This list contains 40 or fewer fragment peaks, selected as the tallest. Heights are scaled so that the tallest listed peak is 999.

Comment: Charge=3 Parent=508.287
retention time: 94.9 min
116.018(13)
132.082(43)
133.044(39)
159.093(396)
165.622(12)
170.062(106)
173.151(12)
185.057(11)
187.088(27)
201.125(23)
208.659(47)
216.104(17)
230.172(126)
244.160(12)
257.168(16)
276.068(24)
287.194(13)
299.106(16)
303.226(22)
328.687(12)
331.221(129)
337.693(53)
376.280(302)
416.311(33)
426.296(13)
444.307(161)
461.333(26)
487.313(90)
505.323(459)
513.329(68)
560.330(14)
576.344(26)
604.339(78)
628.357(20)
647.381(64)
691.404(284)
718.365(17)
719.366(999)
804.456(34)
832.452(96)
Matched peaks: 376.280: y1, 505.323: y2, 691.404: y3, 331.221: b1, 444.307: b2, 604.339: b3, 719.366: b4, 832.452: b5, 487.313: y2-H2O, 244.160: y2-H2O(2+), 337.693: y3-NH3(2+), 426.296: b2-H2O, 303.226: a1, 416.311: a2, 576.344: a3, 804.456: a5, 276.068: internal-C(+57.02)D, 133.044: imm C(cam), 159.093: imm W, 230.172: intact tag
Leading candidate: (+229.16)-TIC(+57.02)DIWEK(+229.16)
Estimated confidence: 99%
Close rivals: n/a
PTMs: a TMT 6/10/11-plex tag on the N-terminus, carbamidomethylation on C3 and a TMT 6/10/11-plex tag on K8; Explained intensity: 85%; Backbone bonds with an ion: 7 of 7; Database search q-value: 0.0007; Source protein: Sulfite reductase, dissimilatory-type alpha subunit (Dhaf_0252, B8G0Q1); Location: 104-111; Measured neutral mass: 1521.839 Da; Order not shown by the fragments: none

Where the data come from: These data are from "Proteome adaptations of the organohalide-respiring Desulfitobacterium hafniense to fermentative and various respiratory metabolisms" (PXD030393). The sample was sourced from Desulfitobacterium hafniense DCB-2. Conditions of this sample: strain: DCB-2; material: cells; extract: OFF-Gel peptide fraction; fraction: 02. Peptides were generated by digestion with trypsin. The measurements used Orbitrap Fusion Lumos as the mass spectrometer and HCD for fragmentation.